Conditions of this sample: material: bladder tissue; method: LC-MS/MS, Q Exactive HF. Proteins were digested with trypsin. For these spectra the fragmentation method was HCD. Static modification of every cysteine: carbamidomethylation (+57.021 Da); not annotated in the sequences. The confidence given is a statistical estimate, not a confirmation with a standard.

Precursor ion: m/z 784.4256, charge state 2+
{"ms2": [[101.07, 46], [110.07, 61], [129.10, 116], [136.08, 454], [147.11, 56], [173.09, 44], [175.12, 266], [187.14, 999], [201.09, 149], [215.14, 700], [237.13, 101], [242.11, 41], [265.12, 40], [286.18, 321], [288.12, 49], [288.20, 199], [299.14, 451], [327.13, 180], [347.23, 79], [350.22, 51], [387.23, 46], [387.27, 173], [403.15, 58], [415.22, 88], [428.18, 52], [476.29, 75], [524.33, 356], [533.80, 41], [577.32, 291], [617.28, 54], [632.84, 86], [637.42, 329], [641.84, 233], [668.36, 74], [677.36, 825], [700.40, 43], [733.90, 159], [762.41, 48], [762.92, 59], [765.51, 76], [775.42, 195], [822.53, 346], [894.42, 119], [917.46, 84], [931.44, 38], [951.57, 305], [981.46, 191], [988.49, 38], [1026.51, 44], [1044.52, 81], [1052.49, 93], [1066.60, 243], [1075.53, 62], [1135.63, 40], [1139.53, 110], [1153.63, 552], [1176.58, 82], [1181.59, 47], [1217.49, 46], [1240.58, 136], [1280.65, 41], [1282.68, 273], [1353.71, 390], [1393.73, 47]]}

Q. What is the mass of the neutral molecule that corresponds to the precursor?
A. It is 1566.837 Da, since (m/z − 1.00728) × 2 gives that value.

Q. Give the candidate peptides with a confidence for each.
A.
1) TLAESDEGKLHVLR - 99%

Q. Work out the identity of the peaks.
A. 110.07 -> imm H, 173.09 -> AE-CO internal, 175.12 -> y1, 187.14 -> a2, 201.09 -> AE internal, 215.14 -> b2, 237.13 -> HV internal, 286.18 -> b3, 288.12 -> AES internal, 288.20 -> y2, 350.22 -> LHV internal, 387.23 -> a4, 387.27 -> y3, 403.15 -> AESD internal, 415.22 -> b4, 476.29 -> y8++, 524.33 -> y4, 533.80 -> y9++, 577.32 -> y10++, 617.28 -> b6, 632.84 -> y11-H2O++, 637.42 -> y5, 641.84 -> y11++, 668.36 -> y12-H2O++, 677.36 -> y12++, 733.90 -> y13++, 765.51 -> y6, 775.42 -> p-H2O++, 822.53 -> y7, 931.44 -> b9, 951.57 -> y8, 1026.51 -> b10-H2O, 1044.52 -> b10, 1066.60 -> y9, 1135.63 -> y10-H2O, 1153.63 -> y10, 1181.59 -> b11, 1280.65 -> b12, 1282.68 -> y11, 1353.71 -> y12, 1393.73 -> b13

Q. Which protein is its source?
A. Nuclear cap-binding protein subunit 1 (NCBP1, Q09161), residues 575 to 588.

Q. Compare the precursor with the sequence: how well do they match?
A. Taking 784.4256 as the calculated m/z, the error equals 0.0 ppm.

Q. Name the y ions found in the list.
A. y1, y2, y3, y4, y5, y6, y7, y8, y9, y10, y11, y12 and y13.

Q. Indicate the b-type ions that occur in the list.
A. b2, b3, b4, b6, b9, b10, b11, b12 and b13.